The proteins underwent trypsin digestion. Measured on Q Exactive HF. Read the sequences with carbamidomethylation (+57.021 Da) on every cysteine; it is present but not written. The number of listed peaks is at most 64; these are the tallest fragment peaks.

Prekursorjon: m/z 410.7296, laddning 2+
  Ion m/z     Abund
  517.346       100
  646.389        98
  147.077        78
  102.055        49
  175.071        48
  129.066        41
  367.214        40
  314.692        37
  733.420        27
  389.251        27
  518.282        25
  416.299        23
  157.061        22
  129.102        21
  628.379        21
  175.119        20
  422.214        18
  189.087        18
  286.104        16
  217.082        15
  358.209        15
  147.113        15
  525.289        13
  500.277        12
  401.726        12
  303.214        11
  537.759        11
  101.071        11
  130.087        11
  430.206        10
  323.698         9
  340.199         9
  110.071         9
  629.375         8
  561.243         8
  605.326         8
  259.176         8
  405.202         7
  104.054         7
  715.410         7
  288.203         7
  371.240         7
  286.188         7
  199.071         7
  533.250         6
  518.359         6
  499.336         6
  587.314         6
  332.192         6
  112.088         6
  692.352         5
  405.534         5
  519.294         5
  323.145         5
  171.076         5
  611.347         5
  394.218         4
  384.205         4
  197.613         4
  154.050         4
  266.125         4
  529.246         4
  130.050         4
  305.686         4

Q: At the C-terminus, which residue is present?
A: Residue: lysine (K).

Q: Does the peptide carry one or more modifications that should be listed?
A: No.

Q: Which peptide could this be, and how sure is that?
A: SSETLRK - confident

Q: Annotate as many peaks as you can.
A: 102.055 E immonium; 112.088 R-NH3 immonium; 129.102 y1-H2O; 130.087 y1-NH3; 147.077 a2; 147.113 y1; 157.061 b2-H2O; 175.071 b2; 189.087 int. SE-CO; 199.071 int. SE-H2O; 217.082 int. SE; 259.176 y4++; 286.104 b3-H2O; 286.188 y2-NH3; 303.214 y2; 314.692 y5-H2O++; 323.698 y5++; 358.209 y6-H2O++; 367.214 y6++; 371.240 int. TLR; 401.726 p-H2O++; 416.299 y3; 499.336 y4-H2O; 517.346 y4; 628.379 y5-H2O; 646.389 y5; 715.410 y6-H2O; 733.420 y6

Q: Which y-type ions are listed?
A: y1, y2, y3, y4, y5 and y6.

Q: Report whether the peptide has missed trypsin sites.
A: Cleavage did not occur after R6; the total is 1.

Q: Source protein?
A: 2',3'-cyclic-nucleotide 3'-phosphodiesterase (CNP, P09543), residues 198 to 204.

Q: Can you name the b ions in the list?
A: b2.